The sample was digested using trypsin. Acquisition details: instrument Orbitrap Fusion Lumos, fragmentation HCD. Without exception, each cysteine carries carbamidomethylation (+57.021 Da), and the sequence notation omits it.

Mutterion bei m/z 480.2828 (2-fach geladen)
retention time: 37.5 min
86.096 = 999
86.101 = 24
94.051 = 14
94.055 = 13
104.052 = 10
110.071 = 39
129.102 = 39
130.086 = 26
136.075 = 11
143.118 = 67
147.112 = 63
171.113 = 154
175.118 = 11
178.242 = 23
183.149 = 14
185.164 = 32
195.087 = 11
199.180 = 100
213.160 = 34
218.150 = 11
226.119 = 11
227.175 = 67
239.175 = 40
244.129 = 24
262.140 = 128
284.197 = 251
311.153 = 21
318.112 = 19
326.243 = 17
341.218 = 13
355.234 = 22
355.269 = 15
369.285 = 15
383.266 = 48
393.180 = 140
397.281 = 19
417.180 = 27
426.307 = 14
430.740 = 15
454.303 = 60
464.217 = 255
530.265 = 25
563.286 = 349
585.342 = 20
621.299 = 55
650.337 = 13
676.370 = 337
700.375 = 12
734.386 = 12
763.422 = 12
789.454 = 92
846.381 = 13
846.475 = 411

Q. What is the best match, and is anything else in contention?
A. IGIIVAMDK 99%

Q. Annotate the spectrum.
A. y1 (147.112); y2 (262.140); y3 (393.180); y4 (464.217); y5 (563.286); y6 (676.370); y7 (789.454); y8 (846.475); b2 (171.113); b3 (284.197); b4 (397.281); y1-H2O (129.102); y1-NH3 (130.086); y2-H2O (244.129); a2 (143.118); a4 (369.285); internal IV-CO (185.164); internal II-CO (199.180); internal IV (213.160); internal II (227.175); internal AMD (318.112); internal IIV (326.243); internal GIIV (383.266); internal VAMD (417.180); L/I immonium (86.096); M immonium (104.052)

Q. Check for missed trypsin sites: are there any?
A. Zero.

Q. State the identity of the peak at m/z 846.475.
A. m/z 846.475 is identified as y8, representing the last 8 residues (GIIVAMDK), charge 1+.